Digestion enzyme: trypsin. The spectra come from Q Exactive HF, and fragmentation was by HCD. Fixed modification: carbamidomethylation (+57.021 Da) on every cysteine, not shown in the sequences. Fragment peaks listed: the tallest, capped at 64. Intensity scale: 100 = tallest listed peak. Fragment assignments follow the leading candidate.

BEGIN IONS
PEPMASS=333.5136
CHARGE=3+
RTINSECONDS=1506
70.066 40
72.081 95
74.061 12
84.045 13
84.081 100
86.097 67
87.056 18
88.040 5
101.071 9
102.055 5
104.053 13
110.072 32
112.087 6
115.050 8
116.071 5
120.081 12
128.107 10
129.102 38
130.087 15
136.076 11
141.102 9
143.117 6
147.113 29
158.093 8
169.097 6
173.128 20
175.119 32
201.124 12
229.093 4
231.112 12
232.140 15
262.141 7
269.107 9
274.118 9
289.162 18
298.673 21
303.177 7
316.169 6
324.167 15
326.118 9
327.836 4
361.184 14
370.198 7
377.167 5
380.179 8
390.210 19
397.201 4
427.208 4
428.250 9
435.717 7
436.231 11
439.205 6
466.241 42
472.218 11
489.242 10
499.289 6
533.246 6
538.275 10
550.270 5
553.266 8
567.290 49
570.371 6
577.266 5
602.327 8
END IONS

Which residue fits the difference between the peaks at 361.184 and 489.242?
The step is 128.058; glutamine (Q) has residue mass 128.059 and matches it.

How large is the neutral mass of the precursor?
997.519 Da, from (m/z − 1.00728) × 3.

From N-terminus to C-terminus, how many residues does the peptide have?
Residue count: 8.

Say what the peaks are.
84.081 = Imm-K-NH3; 86.097 = Imm-L/I; 175.119 = y1; 110.072 = Imm-H; 232.140 = y2; 361.184 = y3; 84.045 = Imm-E-H2O; 104.053 = Imm-M; 472.218 = y4-NH3; 489.242 = y4; 101.071 = Imm-Q; 158.093 = y1-NH3; 602.327 = y5; 380.179 = b3-NH3; 370.198 = y6(2+); 435.717 = y7(2+); 112.087 = Imm-R-NH3; 102.055 = Imm-E; 427.208 = y7-NH3(2+); 327.836 = precursor-NH3(3+); 397.201 = b3

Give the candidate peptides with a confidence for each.
* KMHLQEGR | very strong, 99%

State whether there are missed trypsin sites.
Uncut after K1; total 1.

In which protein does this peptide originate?
Formin-binding protein 1-like (FNBP1L, Q5T0N5), residues 113 to 120.